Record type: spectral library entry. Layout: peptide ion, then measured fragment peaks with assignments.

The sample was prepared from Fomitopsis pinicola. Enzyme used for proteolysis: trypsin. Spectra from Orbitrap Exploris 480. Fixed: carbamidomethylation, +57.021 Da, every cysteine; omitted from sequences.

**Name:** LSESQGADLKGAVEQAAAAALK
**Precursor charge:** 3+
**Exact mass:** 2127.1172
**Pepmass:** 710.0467
ProductMz|I|Annotation
226.562|100|
226.530|39|
129.102|33|y1-H2O
173.128|27|a2
136.076|21|
1099.611|20|y12
792.446|19|y17^2
900.492|18|
147.113|16|y1
201.124|16|b2
872.488|14|y9
183.113|14|b2-H2O
120.081|12|
183.149|11|
402.270|10|y4
615.381|10|y7
312.155|9|b3-H2O
244.096|9|
1008.533|9|
614.353|8|y13^2
989.400|8|
988.386|8|
964.509|8|y20^2
217.083|8|
1227.695|8|y13
1116.551|8|
867.430|8|
544.352|8|y6
1725.793|7|
899.979|7|y19^2
216.098|7|
847.430|7|
856.487|7|y18^2
200.139|6|
1008.015|6|y21^2
331.238|6|y3
739.410|6|
716.915|6|
145.164|6|
179.645|6|
296.917|6|
228.132|6|
230.121|5|
123.408|5|
249.589|5|
END
Estimated confidence: confident

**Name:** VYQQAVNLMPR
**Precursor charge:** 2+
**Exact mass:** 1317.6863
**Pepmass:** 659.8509
ProductMz|I|Annotation
226.538|100|
136.076|54|imm(Y)
226.570|49|
235.145|26|a2
800.446|24|y7
175.119|21|y1
928.503|21|y8
1056.557|19|y9
630.342|13|y5
272.174|12|y2
729.416|12|y6
120.081|11|
197.129|11|
214.156|11|
147.113|10|
190.130|10|
139.710|10|
641.328|10|
519.780|10|
703.071|9|
358.685|9|
162.910|8|
END
Estimated confidence: confident

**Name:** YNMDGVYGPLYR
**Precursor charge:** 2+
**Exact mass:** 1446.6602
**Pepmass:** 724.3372
ProductMz|I|Annotation
226.551|100|
701.396|23|
136.076|21|imm(Y)
768.404|14|y6
175.119|11|y1
933.493|10|
846.446|10|
299.062|10|
814.479|10|
924.497|10|y8
667.850|9|
702.385|8|
254.150|7|
278.116|7|b2
1071.587|7|
1170.578|7|y10
120.081|7|
1039.517|7|y9
942.538|7|
221.128|6|
272.161|6|
836.406|6|
1200.608|6|
231.115|6|
173.128|6|
454.770|5|
605.344|5|y5
1171.561|5|
174.670|5|
201.123|5|
176.106|5|
1063.478|5|
359.030|5|
259.094|5|
129.102|4|
502.300|4|
630.355|4|
183.114|4|
142.556|4|
186.365|4|
END
Estimated confidence: confident